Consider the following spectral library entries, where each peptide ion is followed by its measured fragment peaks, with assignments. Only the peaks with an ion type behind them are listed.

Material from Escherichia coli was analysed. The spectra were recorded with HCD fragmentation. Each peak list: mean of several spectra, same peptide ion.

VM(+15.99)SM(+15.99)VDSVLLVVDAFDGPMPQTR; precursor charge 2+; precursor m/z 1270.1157
• 175.12 / 86 (y1)
• 247.11 / 118 (b2)
• 276.17 / 100 (y2)
• 382.11 / 82 (internal M(+15.99)SM(+15.99))
• 463.17 / 106 (b4-18)
• 481.18 / 211 (b4)
• 501.28 / 487 (y4)
• 580.25 / 115 (b5)
• 695.28 / 119 (b6)
• 729.37 / 100 (y6)
• 764.30 / 149 (b7-18)
• 786.39 / 999 (y7)
• 817.37 / 105 (b8-64)
• 863.36 / 107 (b8-18)
• 881.38 / 92 (b8)
• 901.42 / 245 (y8)
• 976.45 / 84 (b9-18)
• 994.46 / 179 (b9)
• 1043.53 / 114 (b10-64)
• 1048.49 / 268 (y9)
• 1049.48 / 95 (y9 13C)
• 1107.53 / 152 (b10)
• 1119.51 / 260 (y10)
• 1188.59 / 90 (b11-18)
• 1206.61 / 108 (b11)
• 1234.56 / 448 (y11)
• 1333.62 / 619 (y12)
• 1432.68 / 562 (y13)
• 1433.70 / 363 (y13 13C)
• 1545.79 / 275 (y14)
• 1658.84 / 213 (y15)
P(correct): 0.99

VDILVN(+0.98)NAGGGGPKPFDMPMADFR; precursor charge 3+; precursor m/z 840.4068
• 175.12 / 174 (y1)
• 185.16 / 138 (internal LV-28)
• 187.11 / 98 (a2)
• 199.18 / 423 (internal IL-28)
• 201.12 / 169 (internal DI-28)
• 213.16 / 112 (internal LV)
• 215.10 / 332 (b2)
• 227.18 / 306 (internal IL)
• 229.12 / 140 (internal DI)
• 283.18 / 76 (internal GPK)
• 300.19 / 105 (a3)
• 322.19 / 999 (y2)
• 328.19 / 876 (b3)
• 342.20 / 360 (internal DIL)
• 736.34 / 304 (y6)
• 867.38 / 492 (y7)
• 875.91 / 195 (y17^2)
• 932.93 / 260 (y18^2)
• 981.44 / 73 (y19-18^2)
• 981.93 / 113 (y19-17^2)
• 982.42 / 162 (y8)
• 990.44 / 842 (y19^2)
• 1031.47 / 95 (y20-17^2)
• 1039.98 / 701 (y20^2)
• 1096.51 / 318 (y21^2)
• 1226.53 / 561 (y10)
P(correct): 0.90
Next best: VDILVNN(+0.98)AGGGGPKPFDMPMADFR	0.05